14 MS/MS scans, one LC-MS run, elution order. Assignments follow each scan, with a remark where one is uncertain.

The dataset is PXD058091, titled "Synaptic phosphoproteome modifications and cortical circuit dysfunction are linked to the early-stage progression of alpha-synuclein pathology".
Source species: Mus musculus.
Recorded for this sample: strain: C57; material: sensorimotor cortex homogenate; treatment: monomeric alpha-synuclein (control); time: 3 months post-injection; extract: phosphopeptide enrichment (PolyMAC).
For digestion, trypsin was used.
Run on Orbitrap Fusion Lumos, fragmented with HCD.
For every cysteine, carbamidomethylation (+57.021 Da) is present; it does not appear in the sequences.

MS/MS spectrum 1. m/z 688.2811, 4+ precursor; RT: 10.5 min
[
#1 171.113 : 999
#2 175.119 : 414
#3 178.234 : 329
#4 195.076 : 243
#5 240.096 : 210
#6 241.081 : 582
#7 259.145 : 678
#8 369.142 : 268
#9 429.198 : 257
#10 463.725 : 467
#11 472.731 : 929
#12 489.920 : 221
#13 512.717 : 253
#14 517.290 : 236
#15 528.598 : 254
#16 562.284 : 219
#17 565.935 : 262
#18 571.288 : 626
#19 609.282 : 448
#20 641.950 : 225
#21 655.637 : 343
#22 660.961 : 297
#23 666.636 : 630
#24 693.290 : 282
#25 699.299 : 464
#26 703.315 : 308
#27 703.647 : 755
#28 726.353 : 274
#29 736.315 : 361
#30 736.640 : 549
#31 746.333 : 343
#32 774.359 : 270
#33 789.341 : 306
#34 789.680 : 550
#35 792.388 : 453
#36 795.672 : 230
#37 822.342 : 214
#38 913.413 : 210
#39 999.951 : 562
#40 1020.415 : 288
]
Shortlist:
#1 AVEEQGDDQDS(ph)EKSKPAGS(ph)DGERR | 0.60
#2 AVEEQGDDQDS(ph)EKS(ph)KPAGSDGERR | 0.30
#3 none of these | 0.10
The peaks do not settle the modification site.
Source protein: Heterogeneous nuclear ribonucleoprotein U-like protein 2 (Hnrnpul2, Q00PI9); Organism: Mus musculus; Observed mass: 2749.095 Da
Annotated peaks (first sequence):
| m/z | ion |
|---|---|
| 171.113 | b2+ |
| 175.119 | y1+ |
| 259.145 | y4++ |
| 429.198 | b4+ |
| 463.725 | y9-H3PO4++ |
| 512.717 | y9++ |
| 517.290 | y4+ |
| 571.288 | y11-H3PO4++ |

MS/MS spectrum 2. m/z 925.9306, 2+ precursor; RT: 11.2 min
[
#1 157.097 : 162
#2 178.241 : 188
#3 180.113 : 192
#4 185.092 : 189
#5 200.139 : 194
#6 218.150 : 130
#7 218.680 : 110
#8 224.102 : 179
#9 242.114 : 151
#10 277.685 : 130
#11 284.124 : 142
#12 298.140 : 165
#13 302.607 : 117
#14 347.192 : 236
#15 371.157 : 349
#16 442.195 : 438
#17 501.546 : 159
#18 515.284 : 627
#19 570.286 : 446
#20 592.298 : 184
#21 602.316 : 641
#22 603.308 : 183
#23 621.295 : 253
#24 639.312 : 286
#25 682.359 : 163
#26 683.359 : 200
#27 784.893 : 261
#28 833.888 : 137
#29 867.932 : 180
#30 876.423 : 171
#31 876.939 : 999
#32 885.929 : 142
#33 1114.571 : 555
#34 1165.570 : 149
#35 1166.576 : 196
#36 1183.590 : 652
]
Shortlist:
#1 SPGEAKS(ph)PSEAKSPAEAK | 0.99
Modifications: phosphorylation on S7; Source protein: Neurofilament heavy polypeptide (Nefh, P19246); Organism: Mus musculus; Observed mass: 1849.847 Da; Order not fixed by the main ion series: S1-P2, P8-K12, P14-A15, A17-K18
Annotated peaks:
| m/z | ion |
|---|---|
| 157.097 | a2+ |
| 185.092 | b2+ |
| 200.139 | y2-H2O+ |
| 218.150 | y2+ |
| 224.102 | b3-H2O+ |
| 242.114 | b3+ |
| 284.124 | int PGE |
| 298.140 | int PAE |
| 347.192 | y3+ |
| 371.157 | b4+ |
| 442.195 | b5+ |
| 515.284 | y5+ |
| 570.286 | b6+ |
| 592.298 | y12-H3PO4++ |
| 602.316 | y6+ |
| 639.312 | b7-H3PO4+ |
| 784.893 | y16-H3PO4++ |
| 833.888 | y16++ |
| 876.939 | precursor-H3PO4++ |
| 1114.571 | y11+ |
| 1183.590 | y12-H3PO4+ |

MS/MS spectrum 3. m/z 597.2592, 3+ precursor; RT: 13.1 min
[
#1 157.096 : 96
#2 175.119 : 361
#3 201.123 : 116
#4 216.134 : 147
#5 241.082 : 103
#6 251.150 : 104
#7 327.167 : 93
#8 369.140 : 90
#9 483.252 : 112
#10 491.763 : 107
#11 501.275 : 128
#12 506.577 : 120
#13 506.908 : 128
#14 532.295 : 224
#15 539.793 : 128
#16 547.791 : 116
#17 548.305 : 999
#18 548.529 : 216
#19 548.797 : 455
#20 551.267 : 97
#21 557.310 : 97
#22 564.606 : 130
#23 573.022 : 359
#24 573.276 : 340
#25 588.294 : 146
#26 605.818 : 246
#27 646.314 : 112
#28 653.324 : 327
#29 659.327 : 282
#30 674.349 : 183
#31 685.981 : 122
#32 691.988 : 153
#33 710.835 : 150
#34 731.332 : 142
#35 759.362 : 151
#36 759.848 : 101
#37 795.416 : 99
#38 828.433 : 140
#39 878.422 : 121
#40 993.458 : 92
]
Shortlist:
#1 SSPS(ph)TGSLDSGNESKEK | 0.45
#2 SSPSTGS(ph)LDSGNESKEK | 0.20
#3 SSPST(ph)GSLDSGNESKEK | 0.15
#4 none of these | 0.20
The peaks do not settle the modification site.
Source protein: Arf-GAP with coiled-coil, ANK repeat and PH domain-containing protein 2 (Acap2, Q6ZQK5); Organism: Mus musculus; Observed mass: 1788.756 Da
Annotated peaks (first sequence):
| m/z | ion |
|---|---|
| 564.606 | precursor-H3PO4+++ |
| 710.835 | y14-H3PO4++ |
| 759.362 | y15-H3PO4++ |
| 878.422 | y8+ |
| 993.458 | y9+ |

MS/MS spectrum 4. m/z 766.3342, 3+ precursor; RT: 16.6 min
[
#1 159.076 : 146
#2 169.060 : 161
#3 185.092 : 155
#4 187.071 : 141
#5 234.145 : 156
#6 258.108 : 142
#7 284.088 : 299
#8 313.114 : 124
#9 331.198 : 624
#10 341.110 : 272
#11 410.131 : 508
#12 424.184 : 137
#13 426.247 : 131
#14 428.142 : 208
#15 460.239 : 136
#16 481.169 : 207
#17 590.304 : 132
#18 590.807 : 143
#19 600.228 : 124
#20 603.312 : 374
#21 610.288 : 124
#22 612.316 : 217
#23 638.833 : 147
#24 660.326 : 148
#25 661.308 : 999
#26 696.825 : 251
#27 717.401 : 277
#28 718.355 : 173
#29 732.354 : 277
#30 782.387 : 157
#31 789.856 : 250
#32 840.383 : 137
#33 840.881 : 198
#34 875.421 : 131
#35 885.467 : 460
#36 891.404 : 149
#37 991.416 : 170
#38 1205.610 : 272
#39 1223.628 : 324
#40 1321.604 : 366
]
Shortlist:
#1 EGDGSATTDAAPATS(ph)PKAEEPSK | 0.85
#2 EGDGSATTDAAPAT(ph)SPKAEEPSK | 0.10
The peaks do not settle the modification site.
Modifications: phosphorylation on S15; Source protein: Neuromodulin (Gap43, P06837); Organism: Mus musculus; Observed mass: 2295.981 Da; Order not fixed by the main ion series: E1-G2, D3-T7, D9-A10, P12-S15, P16-K17, A18-E19, S22-K23
Annotated peaks (first sequence):
| m/z | ion |
|---|---|
| 159.076 | a2+ |
| 169.060 | b2-H2O+ |
| 185.092 | int PS |
| 187.071 | b2+ |
| 234.145 | y2+ |
| 258.108 | int DAA |
| 284.088 | b3-H2O+ |
| 331.198 | y3+ |
| 341.110 | b4-H2O+ |
| 428.142 | b5-H2O+ |
| 460.239 | y4+ |
| 600.228 | b7-H2O+ |
| 612.316 | y12-H3PO4++ |
| 660.326 | y6+ |
| 661.308 | y12++ |
| 696.825 | y13++ |
| 789.856 | y15++ |
| 840.383 | y16++ |
| 840.881 | y16++ M+1 |
| 885.467 | y8+ |
| 1223.628 | y12-H3PO4+ |
| 1321.604 | y12+ |

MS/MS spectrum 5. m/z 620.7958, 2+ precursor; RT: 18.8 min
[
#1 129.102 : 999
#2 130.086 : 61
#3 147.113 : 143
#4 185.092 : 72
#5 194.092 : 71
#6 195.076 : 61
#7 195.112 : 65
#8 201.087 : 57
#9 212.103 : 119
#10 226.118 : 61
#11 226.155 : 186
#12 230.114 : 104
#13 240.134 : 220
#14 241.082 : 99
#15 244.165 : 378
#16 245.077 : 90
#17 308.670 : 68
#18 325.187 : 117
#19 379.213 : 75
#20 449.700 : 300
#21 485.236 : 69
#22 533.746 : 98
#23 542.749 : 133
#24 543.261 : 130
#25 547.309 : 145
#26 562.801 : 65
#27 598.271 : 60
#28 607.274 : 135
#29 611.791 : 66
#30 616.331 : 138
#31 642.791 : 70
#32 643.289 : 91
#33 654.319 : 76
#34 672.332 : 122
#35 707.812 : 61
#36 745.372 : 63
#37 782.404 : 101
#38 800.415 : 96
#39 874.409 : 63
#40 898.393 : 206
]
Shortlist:
#1 QTLPSS(ph)PTTTK | 0.98
Modifications: phosphorylation on S6; Source protein: RNA-binding protein Nova-1 (Nova1, Q9JKN6); Organism: Mus musculus; Observed mass: 1239.577 Da; Order not fixed by the main ion series: Q1-T2, P4-S6, P7-T10
Annotated peaks:
| m/z | ion |
|---|---|
| 129.102 | y1-H2O+ |
| 130.086 | y1-NH3+ |
| 147.113 | y1+ |
| 212.103 | b2-H2O+ |
| 230.114 | b2+ |
| 308.670 | y6-H3PO4++ |
| 325.187 | b3-H2O+ |
| 449.700 | y8++ |
| 547.309 | y5+ |
| 611.791 | precursor-H2O++ |
| 616.331 | y6-H3PO4+ |
| 800.415 | y8-H3PO4+ |
| 898.393 | y8+ |

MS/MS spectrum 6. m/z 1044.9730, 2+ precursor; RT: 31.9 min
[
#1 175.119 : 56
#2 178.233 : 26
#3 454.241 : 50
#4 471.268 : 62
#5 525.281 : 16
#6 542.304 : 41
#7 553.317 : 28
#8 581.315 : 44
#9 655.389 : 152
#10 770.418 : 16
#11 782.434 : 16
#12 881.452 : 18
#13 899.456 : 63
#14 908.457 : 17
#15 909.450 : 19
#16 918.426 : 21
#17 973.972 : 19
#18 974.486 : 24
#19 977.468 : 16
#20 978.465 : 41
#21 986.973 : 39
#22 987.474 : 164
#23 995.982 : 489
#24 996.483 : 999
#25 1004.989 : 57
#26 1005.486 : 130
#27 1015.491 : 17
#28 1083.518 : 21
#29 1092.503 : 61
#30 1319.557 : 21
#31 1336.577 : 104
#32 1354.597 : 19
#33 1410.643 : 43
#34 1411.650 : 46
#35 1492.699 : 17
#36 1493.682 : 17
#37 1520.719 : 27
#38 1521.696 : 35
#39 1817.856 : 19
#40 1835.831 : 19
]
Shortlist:
#1 RHSSLPTES(ph)DEDIAPAQR | 0.98
Modifications: phosphorylation on S9; Source protein: AP-3 complex subunit delta-1 (Ap3d1, O54774); Organism: Mus musculus; Observed mass: 2087.931 Da; Order not fixed by the main ion series: R1-L5, P6-E8, S9-D10, P15-Q17
Annotated peaks:
| m/z | ion |
|---|---|
| 175.119 | y1+ |
| 454.241 | y4-NH3+ |
| 471.268 | y4+ |
| 525.281 | y5-NH3+ |
| 542.304 | y5+ |
| 553.317 | a5+ |
| 581.315 | b5+ |
| 655.389 | y6+ |
| 770.418 | y7+ |
| 881.452 | y8-H2O+ |
| 899.456 | y8+ |
| 908.457 | b8+ |
| 995.982 | precursor-H3PO4++ |
| 996.483 | precursor-H3PO4++ M+1 |
| 1092.503 | b10-H3PO4+ |
| 1336.577 | b12-H3PO4+ |
| 1410.643 | y13-H3PO4+ |
| 1411.650 | y13-H3PO4+ M+1 |

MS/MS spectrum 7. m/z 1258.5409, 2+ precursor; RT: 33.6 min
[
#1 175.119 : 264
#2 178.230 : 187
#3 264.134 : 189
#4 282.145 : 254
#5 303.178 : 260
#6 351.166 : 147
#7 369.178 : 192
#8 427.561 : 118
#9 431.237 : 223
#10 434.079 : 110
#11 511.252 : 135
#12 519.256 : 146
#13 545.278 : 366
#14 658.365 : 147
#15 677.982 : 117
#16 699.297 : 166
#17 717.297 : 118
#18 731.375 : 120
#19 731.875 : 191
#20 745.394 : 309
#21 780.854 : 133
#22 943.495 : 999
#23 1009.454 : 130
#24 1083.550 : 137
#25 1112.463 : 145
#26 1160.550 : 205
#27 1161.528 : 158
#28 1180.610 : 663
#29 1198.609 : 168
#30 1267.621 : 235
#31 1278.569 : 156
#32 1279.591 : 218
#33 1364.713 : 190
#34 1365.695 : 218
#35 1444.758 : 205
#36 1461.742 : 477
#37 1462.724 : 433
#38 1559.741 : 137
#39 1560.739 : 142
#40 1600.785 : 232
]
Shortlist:
#1 AAPTTSSSSS(ph)PPSPAS(ph)PTSLNQGAR | 0.30
#2 AAPTTS(ph)SSSSPPSPAS(ph)PTSLNQGAR | 0.15
#3 AAPTTSSS(ph)SSPPSPAS(ph)PTSLNQGAR | 0.15
#4 AAPTTSS(ph)SSSPPSPAS(ph)PTSLNQGAR | 0.10
#5 none of these | 0.30
The peaks do not settle the modification site.
Observed mass: 2515.067 Da
Annotated peaks (first sequence):
| m/z | ion |
|---|---|
| 175.119 | y1+ |
| 264.134 | int PPS-H2O |
| 282.145 | int PPS |
| 303.178 | y3+ |
| 431.237 | y4+ |
| 511.252 | b6-H2O+ |
| 545.278 | y5+ |
| 658.365 | y6+ |
| 731.375 | y15-H3PO4++ |
| 731.875 | y15-H3PO4++ M+1 |
| 745.394 | y7+ |
| 943.495 | y9+ |
| 1083.550 | y11-H3PO4+ |
| 1180.610 | y12-H3PO4+ |
| 1461.742 | y15-H3PO4+ |

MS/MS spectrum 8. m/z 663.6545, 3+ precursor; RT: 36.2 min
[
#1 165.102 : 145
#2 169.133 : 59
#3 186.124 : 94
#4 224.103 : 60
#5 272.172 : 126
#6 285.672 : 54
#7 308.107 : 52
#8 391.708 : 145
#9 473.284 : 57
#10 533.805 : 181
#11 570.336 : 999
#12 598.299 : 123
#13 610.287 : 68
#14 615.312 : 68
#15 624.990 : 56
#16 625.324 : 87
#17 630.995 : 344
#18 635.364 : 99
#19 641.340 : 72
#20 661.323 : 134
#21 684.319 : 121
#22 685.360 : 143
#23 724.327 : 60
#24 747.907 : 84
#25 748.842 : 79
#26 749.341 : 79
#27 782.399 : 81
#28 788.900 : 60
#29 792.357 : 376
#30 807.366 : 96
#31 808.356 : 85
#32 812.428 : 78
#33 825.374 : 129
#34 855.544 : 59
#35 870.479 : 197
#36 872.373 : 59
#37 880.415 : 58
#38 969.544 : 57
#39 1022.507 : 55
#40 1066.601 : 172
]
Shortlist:
#1 S(ph)PTENVNTPVGKDPGLAGR | 0.95
Modifications: phosphorylation on S1; Source protein: MAP kinase-activating death domain protein (Madd, Q80U28); Organism: Mus musculus; Observed mass: 1987.942 Da; Order not fixed by the main ion series: S1-T3, N5-T8, G11-K12, G15-R19
Annotated peaks:
| m/z | ion |
|---|---|
| 186.124 | int GK |
| 285.672 | y6++ |
| 473.284 | y5+ |
| 533.805 | y11++ |
| 570.336 | y6+ |
| 610.287 | b6-H3PO4+ |
| 630.995 | precursor-H3PO4+++ |
| 661.323 | b13-H3PO4++ |
| 685.360 | y7+ |
| 724.327 | b7-H3PO4+ |
| 747.907 | y15++ |
| 812.428 | y16++ |
| 825.374 | b8-H3PO4+ |
| 870.479 | y9+ |
| 969.544 | y10+ |
| 1066.601 | y11+ |

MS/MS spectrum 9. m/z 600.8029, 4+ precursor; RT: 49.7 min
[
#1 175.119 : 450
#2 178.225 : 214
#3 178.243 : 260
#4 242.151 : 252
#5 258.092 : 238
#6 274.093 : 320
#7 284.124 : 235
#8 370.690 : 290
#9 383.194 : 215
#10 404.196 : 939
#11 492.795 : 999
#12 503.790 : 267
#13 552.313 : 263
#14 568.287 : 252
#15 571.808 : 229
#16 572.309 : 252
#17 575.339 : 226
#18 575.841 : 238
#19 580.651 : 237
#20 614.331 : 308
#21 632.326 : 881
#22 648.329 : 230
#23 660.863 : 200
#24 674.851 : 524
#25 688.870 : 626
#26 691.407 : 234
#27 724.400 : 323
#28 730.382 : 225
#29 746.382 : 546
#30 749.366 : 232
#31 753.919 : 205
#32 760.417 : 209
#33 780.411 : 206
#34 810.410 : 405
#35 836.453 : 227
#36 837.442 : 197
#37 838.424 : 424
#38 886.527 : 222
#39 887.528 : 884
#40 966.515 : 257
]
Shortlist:
#1 MERPGPGIKPGEVVATS(ph)PLPCK | 0.70
#2 MERPGPGIKPGEVVAT(ph)SPLPCK | 0.20
The peaks do not settle the modification site.
Source protein: Inositol-3-phosphate synthase 1 (Isyna1, Q9JHU9); Organism: Mus musculus; Observed mass: 2399.182 Da
Annotated peaks (first sequence):
| m/z | ion |
|---|---|
| 404.196 | y3+ |
| 614.331 | y5+ |
| 674.851 | b13++ |
| 724.400 | b14++ |
| 838.424 | b8+ |
| 966.515 | b9+ |

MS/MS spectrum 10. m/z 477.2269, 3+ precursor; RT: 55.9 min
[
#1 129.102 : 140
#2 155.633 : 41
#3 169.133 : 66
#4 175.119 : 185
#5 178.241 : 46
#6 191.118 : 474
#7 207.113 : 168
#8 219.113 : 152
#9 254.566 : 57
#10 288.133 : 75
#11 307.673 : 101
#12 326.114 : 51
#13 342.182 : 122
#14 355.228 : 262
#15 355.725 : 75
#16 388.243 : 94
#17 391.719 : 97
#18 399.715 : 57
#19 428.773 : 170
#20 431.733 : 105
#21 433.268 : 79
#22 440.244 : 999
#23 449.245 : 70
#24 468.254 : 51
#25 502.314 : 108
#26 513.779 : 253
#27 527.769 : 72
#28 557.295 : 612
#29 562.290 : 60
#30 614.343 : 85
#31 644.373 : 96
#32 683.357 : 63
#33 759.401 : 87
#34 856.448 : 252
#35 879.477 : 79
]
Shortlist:
#1 AFSFPVS(ph)PERGR | 0.99
Modifications: phosphorylation on S7; Source protein: Dapper homolog 3 (Dact3, Q0PHV7); Organism: Mus musculus; Observed mass: 1428.659 Da; Order not fixed by the main ion series: A1-F2, S3-S7, P8-E9, R10-G11
Annotated peaks:
| m/z | ion |
|---|---|
| 175.119 | y1+ |
| 191.118 | a2+ |
| 219.113 | b2+ |
| 288.133 | b3-H2O+ |
| 307.673 | y5++ |
| 342.182 | y6-H3PO4++ |
| 388.243 | y3+ |
| 391.719 | y7-H3PO4++ |
| 440.244 | y8-H3PO4++ |
| 513.779 | y9-H3PO4++ |
| 557.295 | y10-H3PO4++ |
| 614.343 | y5+ |
| 683.357 | y6-H3PO4+ |
| 879.477 | y8-H3PO4+ |

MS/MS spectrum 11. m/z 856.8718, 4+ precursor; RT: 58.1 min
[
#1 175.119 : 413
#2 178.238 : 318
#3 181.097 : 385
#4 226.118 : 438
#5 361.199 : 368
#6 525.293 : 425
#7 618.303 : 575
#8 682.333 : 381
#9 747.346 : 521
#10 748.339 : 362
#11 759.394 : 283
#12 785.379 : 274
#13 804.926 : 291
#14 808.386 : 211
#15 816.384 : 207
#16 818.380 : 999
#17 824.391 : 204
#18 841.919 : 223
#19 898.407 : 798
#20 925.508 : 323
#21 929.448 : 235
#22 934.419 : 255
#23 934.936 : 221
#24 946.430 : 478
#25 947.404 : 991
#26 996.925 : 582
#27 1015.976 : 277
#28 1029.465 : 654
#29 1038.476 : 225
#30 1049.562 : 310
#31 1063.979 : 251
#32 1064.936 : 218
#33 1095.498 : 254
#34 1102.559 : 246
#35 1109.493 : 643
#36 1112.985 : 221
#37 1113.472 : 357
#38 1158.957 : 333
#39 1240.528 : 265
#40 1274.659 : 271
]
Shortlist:
#1 SGSRPQS(ph)PSGDAESRGDAAVYCYQAEAGEWR | 0.50
#2 SGS(ph)RPQSPSGDAESRGDAAVYCYQAEAGEWR | 0.20
#3 S(ph)GSRPQSPSGDAESRGDAAVYCYQAEAGEWR | 0.15
#4 none of these | 0.15
The peaks do not settle the modification site.
Source protein: Kelch repeat and BTB domain-containing protein 11 (Kbtbd11, Q8BNW9); Organism: Mus musculus; Observed mass: 3423.458 Da
Annotated peaks (first sequence):
| m/z | ion |
|---|---|
| 175.119 | y1+ |
| 226.118 | int PQ |
| 361.199 | y2+ |
| 618.303 | y5+ |
| 682.333 | b7-H3PO4+ |
| 747.346 | y6+ |
| 818.380 | y7+ |
| 898.407 | b19-H3PO4++ |
| 946.430 | y8+ |
| 947.404 | b19++ |
| 996.925 | b20++ |
| 1029.465 | b21-H3PO4++ |
| 1038.476 | b11-H3PO4+ |
| 1109.493 | y9+ |

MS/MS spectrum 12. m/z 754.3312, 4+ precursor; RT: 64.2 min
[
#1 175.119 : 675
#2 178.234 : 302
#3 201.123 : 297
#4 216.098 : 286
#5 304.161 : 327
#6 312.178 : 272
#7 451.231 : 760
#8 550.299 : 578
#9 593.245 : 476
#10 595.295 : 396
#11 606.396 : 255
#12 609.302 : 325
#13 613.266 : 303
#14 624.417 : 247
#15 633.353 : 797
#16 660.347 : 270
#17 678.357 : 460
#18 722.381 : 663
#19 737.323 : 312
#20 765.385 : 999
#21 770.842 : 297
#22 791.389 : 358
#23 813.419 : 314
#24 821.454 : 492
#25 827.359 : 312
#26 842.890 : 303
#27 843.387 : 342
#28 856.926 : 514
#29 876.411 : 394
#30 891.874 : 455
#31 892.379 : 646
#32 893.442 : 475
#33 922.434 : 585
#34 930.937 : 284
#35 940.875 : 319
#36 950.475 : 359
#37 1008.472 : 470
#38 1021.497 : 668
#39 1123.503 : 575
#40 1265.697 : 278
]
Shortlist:
#1 SRSLS(ph)PGRS(ph)PSSYDNEIVMMNHVYK | 0.25
#2 S(ph)RSLS(ph)PGRSPSSYDNEIVMMNHVYK | 0.20
#3 SRS(ph)LS(ph)PGRSPSSYDNEIVMMNHVYK | 0.10
#4 none of these | 0.45
The peaks do not settle the modification site.
Observed mass: 3013.296 Da
Annotated peaks (first sequence):
| m/z | ion |
|---|---|
| 593.245 | b10++ |
| 660.347 | y5+ |
| 791.389 | y6+ |
| 827.359 | b15-H3PO4++ |
| 891.874 | b16-H3PO4++ |
| 892.379 | b16-H3PO4++ M+1 |
| 922.434 | y7+ |
| 940.875 | b16++ |
| 1021.497 | y8+ |

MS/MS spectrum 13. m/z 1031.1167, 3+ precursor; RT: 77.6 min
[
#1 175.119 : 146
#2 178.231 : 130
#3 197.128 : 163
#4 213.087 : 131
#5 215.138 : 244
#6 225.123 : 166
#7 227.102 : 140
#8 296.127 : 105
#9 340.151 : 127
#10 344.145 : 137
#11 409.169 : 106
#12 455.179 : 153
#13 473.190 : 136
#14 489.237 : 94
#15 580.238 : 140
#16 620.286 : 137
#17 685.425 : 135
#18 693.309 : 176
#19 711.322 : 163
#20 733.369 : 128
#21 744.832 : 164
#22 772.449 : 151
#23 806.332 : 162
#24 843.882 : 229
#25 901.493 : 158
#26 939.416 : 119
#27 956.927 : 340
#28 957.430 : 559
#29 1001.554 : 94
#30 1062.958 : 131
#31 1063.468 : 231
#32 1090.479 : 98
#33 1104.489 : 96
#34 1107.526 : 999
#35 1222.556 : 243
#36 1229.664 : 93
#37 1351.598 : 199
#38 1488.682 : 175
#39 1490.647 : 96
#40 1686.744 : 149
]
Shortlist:
#1 ELDDISLT(ph)PDPEPTHEDPNYLMANER | 0.98
Modifications: phosphorylation on T8; Observed mass: 3090.328 Da; Order not fixed by the main ion series: E1-D4, I5-T8, P9-D10, P11-E12, P13-T14, P18-Y20, A23-E25
Annotated peaks:
| m/z | ion |
|---|---|
| 175.119 | y1+ |
| 213.087 | int PD |
| 215.138 | a2+ |
| 225.123 | b2-H2O+ |
| 227.102 | int PE |
| 340.151 | b3-H2O+ |
| 344.145 | int LDD |
| 455.179 | b4-H2O+ |
| 473.190 | b4+ |
| 489.237 | y4+ |
| 580.238 | int PTHED |
| 620.286 | y5+ |
| 733.369 | y6+ |
| 744.832 | y12++ |
| 843.882 | y14++ |
| 956.927 | y16++ |
| 957.430 | y16++ M+1 |
| 1062.958 | y18++ |
| 1063.468 | y18++ M+1 |
| 1104.489 | y19-H3PO4++ |
| 1107.526 | y9+ |
| 1222.556 | y10+ |
| 1351.598 | y11+ |
| 1686.744 | y14+ |

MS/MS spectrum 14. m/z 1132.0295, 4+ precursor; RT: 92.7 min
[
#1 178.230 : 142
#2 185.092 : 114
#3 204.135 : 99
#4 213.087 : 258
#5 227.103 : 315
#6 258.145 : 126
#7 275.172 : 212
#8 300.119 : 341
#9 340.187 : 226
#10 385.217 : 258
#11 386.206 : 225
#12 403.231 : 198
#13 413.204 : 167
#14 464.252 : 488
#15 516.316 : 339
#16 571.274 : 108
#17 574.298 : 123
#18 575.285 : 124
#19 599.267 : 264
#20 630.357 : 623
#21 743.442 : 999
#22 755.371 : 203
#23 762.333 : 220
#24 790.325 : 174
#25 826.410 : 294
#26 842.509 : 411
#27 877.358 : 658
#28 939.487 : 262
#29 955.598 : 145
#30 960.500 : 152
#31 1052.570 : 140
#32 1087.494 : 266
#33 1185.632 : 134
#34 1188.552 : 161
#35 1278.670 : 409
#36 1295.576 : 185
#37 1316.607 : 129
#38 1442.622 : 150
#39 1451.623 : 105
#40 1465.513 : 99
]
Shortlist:
#1 ITDFGMCKENVFPGSTTRTFCGT(ph)PDYIAPEIIAYQPYGK | 0.25
#2 ITDFGMCKENVFPGS(ph)TTRTFCGTPDYIAPEIIAYQPYGK | 0.10
#3 ITDFGMCKENVFPGSTTRT(ph)FCGTPDYIAPEIIAYQPYGK | 0.05
#4 ITDFGMCKENVFPGST(ph)TRTFCGTPDYIAPEIIAYQPYGK | 0.05
#5 none of these | 0.55
The peaks do not settle the modification site.
Observed mass: 4524.089 Da
Annotated peaks (first sequence):
| m/z | ion |
|---|---|
| 204.135 | y2+ |
| 340.187 | int PEI |
| 464.252 | y4+ |
| 575.285 | y5-NH3+ |
| 755.371 | y6+ |
| 826.410 | y7+ |
| 939.487 | y8+ |
| 1052.570 | y9+ |
| 1278.670 | y11+ |
| 1295.576 | b11+ |
| 1442.622 | b12+ |